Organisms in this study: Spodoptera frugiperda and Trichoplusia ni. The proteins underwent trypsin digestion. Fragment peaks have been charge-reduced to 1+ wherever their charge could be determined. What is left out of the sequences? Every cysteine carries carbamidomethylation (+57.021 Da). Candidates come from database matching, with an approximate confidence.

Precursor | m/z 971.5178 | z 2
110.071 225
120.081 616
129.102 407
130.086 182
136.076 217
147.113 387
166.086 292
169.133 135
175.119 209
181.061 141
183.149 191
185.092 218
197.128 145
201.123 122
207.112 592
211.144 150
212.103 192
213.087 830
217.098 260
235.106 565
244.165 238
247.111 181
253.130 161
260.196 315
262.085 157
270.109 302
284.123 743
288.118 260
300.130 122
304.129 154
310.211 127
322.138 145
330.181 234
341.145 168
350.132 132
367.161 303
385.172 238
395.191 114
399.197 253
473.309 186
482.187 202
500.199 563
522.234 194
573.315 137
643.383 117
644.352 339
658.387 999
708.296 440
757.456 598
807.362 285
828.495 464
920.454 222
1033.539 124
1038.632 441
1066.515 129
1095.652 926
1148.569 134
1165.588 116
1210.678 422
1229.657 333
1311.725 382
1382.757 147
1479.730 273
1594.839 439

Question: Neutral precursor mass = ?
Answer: It is 1941.021 Da, since (m/z − 1.00728) × 2 gives that value.

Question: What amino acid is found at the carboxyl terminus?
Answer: Lysine, symbol K.

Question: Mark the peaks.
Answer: 147.113: y1; 260.196: y2; 473.309: y4; 658.387: y6; 757.456: y7; 828.495: y8; 1038.632: y10; 1095.652: y11; 1210.678: y12; 1311.725: y13; 1382.757: y14; 1594.839: y16; 235.106: b2; 129.102: y1-H2O; 130.086: y1-NH3; 217.098: b2-H2O; 330.181: b3-H2O; 207.112: a2; 183.149: internal-LP-CO; 185.092: internal-PD-CO; 201.123: internal-SL; 211.144: internal-LP; 213.087: internal-PD; 270.109: internal-DGP; 284.123: internal-PDA; 288.118: internal-DAT; 300.130: internal-GQN; 385.172: internal-PDAT; 399.197: internal-VGQN; 500.199: internal-PDATD; 120.081: imm. F

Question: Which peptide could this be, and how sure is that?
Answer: FSLPDATDGPLAVGQNVLK
ID confidence: confident
Close rivals: none close

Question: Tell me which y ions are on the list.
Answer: y1, y2, y4, y6, y7, y8, y10, y11, y12, y13, y14 and y16.